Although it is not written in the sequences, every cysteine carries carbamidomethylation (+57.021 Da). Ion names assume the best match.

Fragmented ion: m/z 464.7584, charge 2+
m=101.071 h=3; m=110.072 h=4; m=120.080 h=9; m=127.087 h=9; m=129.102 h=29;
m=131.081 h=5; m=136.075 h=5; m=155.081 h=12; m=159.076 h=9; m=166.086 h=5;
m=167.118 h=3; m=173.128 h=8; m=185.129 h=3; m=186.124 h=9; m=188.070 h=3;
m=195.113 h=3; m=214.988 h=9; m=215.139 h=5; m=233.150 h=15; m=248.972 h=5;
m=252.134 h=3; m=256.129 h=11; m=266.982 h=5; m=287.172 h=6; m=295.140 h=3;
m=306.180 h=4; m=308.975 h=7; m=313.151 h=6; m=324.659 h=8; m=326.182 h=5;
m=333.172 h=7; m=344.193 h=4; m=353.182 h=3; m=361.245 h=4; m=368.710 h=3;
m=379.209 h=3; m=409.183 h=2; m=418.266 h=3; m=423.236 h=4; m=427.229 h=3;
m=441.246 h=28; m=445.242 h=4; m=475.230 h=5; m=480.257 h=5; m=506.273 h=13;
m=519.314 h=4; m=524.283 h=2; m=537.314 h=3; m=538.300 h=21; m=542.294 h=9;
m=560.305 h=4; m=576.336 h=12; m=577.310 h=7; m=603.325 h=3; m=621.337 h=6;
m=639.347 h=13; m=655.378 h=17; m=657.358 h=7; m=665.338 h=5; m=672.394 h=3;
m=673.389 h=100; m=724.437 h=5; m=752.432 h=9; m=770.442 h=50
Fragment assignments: 233.150 (y2 +TL), 361.245 (y3 +K), 418.266 (y4 +G), 519.314 (y5 +T), 576.336 (y6 +G), 673.389 (y7 +P), 770.442 (y8 +P), 159.076 (b2 +TG), 256.129 (b3 +P), 353.182 (b4 +P), 215.139 (y2-H2O), 655.378 (y7-H2O), 752.432 (y8-H2O), 131.081 (a2), 127.087 (int GP-CO), 155.081 (int GP), 167.118 (int PP-CO), 186.124 (int GK), 195.113 (int PP), 252.134 (int GPP), 287.172 (int TGK), 313.151 (int PGTG), 344.193 (int GTGK), 441.246 (int PGTGK), 538.300 (int PPGTGK), 542.294 (int PGTGKT)
Likeliest peptide: TGPPGTGKTL [firm]
Mods: none | Elemental formula: C40H69N11O14 | Monoisotopic mass: 927.5025 Da | Share of listed intensity explained: 62% | Cleavages seen: 7 of 9 | Order not shown by the fragments: T1-G2, T9-L10

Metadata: Sample species: Caenorhabditis elegans. Sample conditions: strain: syp-4::ha(ie29); gfp::cosa-1(meIs8); genotype: HA-tagged SYP-4, GFP-tagged COSA-1; material: meiotic nuclei from germline; time: young adult (48 hours after L1); medium: peptone-enriched nematode growth medium with E. coli OP50; treatment: bait: anti-HA antibody (SYP-4::HA); extract: anti-HA immunoprecipitation, in-gel digestion. Protease used: chymotrypsin.